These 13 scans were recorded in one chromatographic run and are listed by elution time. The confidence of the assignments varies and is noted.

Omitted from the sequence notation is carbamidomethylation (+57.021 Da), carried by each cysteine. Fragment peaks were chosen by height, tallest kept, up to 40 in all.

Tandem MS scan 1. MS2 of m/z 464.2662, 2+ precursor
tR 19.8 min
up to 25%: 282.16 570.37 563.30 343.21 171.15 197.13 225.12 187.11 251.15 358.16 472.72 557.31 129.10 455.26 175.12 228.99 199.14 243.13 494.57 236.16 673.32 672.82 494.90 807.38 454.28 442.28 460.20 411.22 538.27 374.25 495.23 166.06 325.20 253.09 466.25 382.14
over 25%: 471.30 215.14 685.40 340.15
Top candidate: no reliable match
Measured neutral mass: 926.518 Da

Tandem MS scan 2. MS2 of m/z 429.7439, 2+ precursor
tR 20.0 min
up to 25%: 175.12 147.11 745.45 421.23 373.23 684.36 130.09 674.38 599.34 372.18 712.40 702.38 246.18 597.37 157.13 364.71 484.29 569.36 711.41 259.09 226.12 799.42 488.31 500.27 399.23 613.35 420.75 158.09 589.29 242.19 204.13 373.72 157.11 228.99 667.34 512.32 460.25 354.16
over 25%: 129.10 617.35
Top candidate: RIELGDR - 95%
Formula: C35H63N13O12
Monoisotopic mass: 857.4719 Da
Mass error: +1.6 ppm
Matched intensity: 21%
Bond coverage: 5 of 6
Measured neutral mass: 857.473 Da
Residues whose order the peaks leave open: G5-D6
Labelled peaks: y1+ = 175.12; y4+ = 460.25; y5+ = 589.29; y6+ = 702.38; b3+ = 399.23; b4+ = 512.32; b6+ = 684.36; y1-H2O+ = 157.11; y1-NH3+ = 158.09; b6-NH3+ = 667.34; parent-NH3++ = 421.23

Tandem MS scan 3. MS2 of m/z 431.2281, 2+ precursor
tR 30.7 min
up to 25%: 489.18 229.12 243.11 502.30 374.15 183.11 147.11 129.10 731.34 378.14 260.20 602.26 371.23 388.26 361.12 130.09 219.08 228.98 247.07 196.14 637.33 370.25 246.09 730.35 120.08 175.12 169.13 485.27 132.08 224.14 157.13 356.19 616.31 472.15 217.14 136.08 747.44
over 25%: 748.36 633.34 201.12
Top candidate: unknown
Measured neutral mass: 860.442 Da

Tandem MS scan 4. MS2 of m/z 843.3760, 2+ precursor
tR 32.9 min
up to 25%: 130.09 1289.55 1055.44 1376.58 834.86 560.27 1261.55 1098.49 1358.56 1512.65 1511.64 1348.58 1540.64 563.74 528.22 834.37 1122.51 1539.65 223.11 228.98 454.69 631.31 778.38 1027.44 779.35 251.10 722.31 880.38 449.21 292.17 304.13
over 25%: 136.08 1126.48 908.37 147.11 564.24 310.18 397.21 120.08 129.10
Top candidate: not identified
Measured neutral mass: 1684.737 Da

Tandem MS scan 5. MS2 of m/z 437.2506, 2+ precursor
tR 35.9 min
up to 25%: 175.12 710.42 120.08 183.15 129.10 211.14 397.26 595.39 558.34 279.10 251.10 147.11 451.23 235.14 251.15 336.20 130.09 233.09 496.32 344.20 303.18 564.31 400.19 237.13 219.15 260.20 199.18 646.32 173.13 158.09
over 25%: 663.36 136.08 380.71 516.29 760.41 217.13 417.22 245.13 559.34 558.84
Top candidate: IPFVNGAR - 98%
Formula: C40H64N12O10
Monoisotopic mass: 872.4868 Da
Mass error: -0.2 ppm
Matched intensity: 62%
Bond coverage: 6 of 7
Measured neutral mass: 872.487 Da
Residues whose order the peaks leave open: G6-A7
Labelled peaks: y1+ = 175.12; y3+ = 303.18; y4+ = 417.22; y5+ = 516.29; y6+ = 663.36; y7+ = 760.41; y7++ = 380.71; b2+ = 211.14; y1-NH3+ = 158.09; y4-NH3+ = 400.19; a2+ = 183.15; PF-CO internal = 217.13; PF internal = 245.13; PFV internal = 344.20; imm(F) = 120.08

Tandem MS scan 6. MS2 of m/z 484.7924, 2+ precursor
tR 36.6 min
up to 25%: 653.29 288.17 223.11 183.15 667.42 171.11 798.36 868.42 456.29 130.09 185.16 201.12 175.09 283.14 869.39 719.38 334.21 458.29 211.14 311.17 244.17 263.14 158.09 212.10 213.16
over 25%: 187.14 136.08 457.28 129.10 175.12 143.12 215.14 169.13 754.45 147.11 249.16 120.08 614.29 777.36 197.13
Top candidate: TLSPLPNVK - 80%
Measured neutral mass: 967.570 Da
Labelled peaks: y1+ = 147.11; y4+ = 457.28; y6+ = 667.42; y6++ = 334.21; y7+ = 754.45; b2+ = 215.14; y1-H2O+ = 129.10; y1-NH3+ = 130.09; b2-H2O+ = 197.13; a2+ = 187.14; PNV internal = 311.17

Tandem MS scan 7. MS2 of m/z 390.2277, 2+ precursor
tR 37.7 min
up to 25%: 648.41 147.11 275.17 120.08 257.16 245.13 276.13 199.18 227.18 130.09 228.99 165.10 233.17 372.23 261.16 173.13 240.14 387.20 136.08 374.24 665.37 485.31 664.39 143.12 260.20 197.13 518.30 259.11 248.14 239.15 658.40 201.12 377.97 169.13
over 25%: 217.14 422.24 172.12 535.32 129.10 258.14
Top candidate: MIFAGIK - 50%
Measured neutral mass: 778.441 Da
Labelled peaks: y1+ = 147.11; y2+ = 260.20; y5+ = 535.32; y6+ = 648.41; b2+ = 245.13; y1-H2O+ = 129.10; y1-NH3+ = 130.09; y5-NH3+ = 518.30; a2+ = 217.14; IF-CO internal = 233.17; IF internal = 261.16; FAG internal = 276.13; imm(F) = 120.08

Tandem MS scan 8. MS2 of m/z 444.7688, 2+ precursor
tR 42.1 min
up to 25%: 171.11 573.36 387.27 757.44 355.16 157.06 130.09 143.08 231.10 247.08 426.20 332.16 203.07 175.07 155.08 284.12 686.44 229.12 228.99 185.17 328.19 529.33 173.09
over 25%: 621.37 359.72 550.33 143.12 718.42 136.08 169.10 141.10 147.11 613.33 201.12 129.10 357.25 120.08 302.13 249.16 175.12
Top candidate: GLPAYLVR - 85%
Formula: C42H69N11O10
Monoisotopic mass: 887.5229 Da
Mass error: +0.2 ppm
Matched intensity: 57%
Bond coverage: 5 of 7
Measured neutral mass: 887.523 Da
Residues whose order the peaks leave open: G1-L2, L6-V7
Labelled peaks: y1+ = 175.12; y3+ = 387.27; y4+ = 550.33; y5+ = 621.37; y6+ = 718.42; y6++ = 359.72; b2+ = 171.11; a2+ = 143.12; PA-CO internal = 141.10; PA internal = 169.10; PAY internal = 332.16; imm(Y) = 136.08

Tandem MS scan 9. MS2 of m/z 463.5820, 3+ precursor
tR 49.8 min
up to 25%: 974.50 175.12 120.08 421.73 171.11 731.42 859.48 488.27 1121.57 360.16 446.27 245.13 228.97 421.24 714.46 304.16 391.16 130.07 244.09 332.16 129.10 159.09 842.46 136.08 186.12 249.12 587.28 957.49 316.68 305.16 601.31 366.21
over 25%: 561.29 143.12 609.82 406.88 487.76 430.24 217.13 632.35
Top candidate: GLPFEQVWKER - 90%
Formula: C65H97N17O17
Monoisotopic mass: 1387.7248 Da
Mass error: -0.5 ppm
Matched intensity: 70%
Bond coverage: 6 of 10
Measured neutral mass: 1387.724 Da
Residues whose order the peaks leave open: G1-L2, E5-W8
Labelled peaks: y1+ = 175.12; y2+ = 304.16; y7+ = 974.50; y7++ = 487.76; y8+ = 1121.57; y8++ = 561.29; y9++ = 609.82; y9+++ = 406.88; b2+ = 171.11; b8+ = 957.49; y4-NH3+ = 601.31; a2+ = 143.12; PF-CO internal = 217.13; PF internal = 245.13; imm(F) = 120.08; imm(W) = 159.09

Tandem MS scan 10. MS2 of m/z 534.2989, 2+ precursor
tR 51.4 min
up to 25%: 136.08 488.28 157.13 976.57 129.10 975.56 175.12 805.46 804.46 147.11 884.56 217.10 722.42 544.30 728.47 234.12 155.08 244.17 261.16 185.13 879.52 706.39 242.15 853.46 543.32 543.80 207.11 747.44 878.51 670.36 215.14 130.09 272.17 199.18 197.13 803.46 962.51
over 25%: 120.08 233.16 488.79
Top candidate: LTFYLTPGR - 65%
Measured neutral mass: 1066.583 Da
Labelled peaks: y1+ = 175.12; y5+ = 543.32; y5++ = 272.17; y6+ = 706.39; y7+ = 853.46; b2+ = 215.14; y4-NH3++ = 207.11; b2-H2O+ = 197.13; imm(F) = 120.08; imm(Y) = 136.08

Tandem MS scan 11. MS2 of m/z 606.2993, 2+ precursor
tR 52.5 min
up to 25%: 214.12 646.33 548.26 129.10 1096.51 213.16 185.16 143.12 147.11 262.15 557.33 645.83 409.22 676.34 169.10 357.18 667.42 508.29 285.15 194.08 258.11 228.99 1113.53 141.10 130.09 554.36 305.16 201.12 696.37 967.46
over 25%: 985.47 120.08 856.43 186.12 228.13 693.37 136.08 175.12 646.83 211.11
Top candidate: SDFGFTPAELK - 60%
Measured neutral mass: 1210.584 Da
Labelled peaks: y1+ = 147.11; y5+ = 557.33; y1-H2O+ = 129.10; y1-NH3+ = 130.09; imm(F) = 120.08

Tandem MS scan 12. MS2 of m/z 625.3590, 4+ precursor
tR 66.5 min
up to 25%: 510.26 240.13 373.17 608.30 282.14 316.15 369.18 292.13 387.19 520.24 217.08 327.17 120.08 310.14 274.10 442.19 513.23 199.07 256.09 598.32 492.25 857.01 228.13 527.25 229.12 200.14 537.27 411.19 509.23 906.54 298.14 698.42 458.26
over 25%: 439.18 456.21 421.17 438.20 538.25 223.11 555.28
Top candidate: unknown
Measured neutral mass: 2497.407 Da

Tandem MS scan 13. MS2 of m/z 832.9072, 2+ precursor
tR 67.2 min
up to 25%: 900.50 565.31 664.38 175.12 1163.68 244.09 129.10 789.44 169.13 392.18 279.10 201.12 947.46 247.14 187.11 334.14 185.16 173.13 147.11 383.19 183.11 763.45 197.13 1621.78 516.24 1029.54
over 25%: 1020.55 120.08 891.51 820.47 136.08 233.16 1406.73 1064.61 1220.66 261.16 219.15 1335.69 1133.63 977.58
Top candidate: unknown
Measured neutral mass: 1663.800 Da

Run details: Sample details: organism: Metallosphaera javensis and Candidatus Micrarchaeota ARM-1; material: whole cells; treatment: co-culture with symbiont ARM-1. Proteins were proteolysed with trypsin. MS instrument: Orbitrap Exploris 480 | fragmentation: HCD.